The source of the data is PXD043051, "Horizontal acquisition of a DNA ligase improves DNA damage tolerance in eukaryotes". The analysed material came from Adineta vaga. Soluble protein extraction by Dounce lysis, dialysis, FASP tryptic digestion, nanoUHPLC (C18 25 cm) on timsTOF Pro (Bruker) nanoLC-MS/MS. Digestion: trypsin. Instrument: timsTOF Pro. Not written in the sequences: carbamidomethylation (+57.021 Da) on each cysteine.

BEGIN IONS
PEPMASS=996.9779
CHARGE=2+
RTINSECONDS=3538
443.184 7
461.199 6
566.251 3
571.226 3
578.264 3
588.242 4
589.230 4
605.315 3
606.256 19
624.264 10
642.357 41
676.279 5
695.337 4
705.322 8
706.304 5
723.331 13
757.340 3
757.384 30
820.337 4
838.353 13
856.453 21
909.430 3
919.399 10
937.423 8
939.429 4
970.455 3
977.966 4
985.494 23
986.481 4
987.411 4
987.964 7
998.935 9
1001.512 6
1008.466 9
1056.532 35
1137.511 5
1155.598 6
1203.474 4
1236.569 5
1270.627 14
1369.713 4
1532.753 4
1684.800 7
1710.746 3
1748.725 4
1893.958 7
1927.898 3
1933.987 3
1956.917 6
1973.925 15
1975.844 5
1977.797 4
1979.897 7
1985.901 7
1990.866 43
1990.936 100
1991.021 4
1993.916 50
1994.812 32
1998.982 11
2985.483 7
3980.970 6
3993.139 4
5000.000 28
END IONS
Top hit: SANSTYVDVAEVDPEQIR - secure
Mods: none; Molecular formula: C84H133N23O33; Monoisotopic mass: 1991.9436 Da; Matched intensity: 41%; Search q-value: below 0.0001; Observed mass: 1991.941 Da; Residues the ladder does not order: S1-T5, P14-R18
Annotation: b5-H2O+ (443.184), b5+ (461.199), b6-H2O+ (606.256), b6+ (624.264), y5+ (642.357), a7+ (695.337), b7-H2O+ (705.322), b7-NH3+ (706.304), b7+ (723.331), y6+ (757.384), b8-H2O+ (820.337), b8+ (838.353), y7+ (856.453), y16-NH3++ (909.430), b9+ (937.423), y8+ (985.494), parent-H2O++ (987.964), b10+ (1008.466), y9+ (1056.532), b11+ (1137.511), y10+ (1155.598), b12+ (1236.569), y11+ (1270.627), y12+ (1369.713), y13+ (1532.753)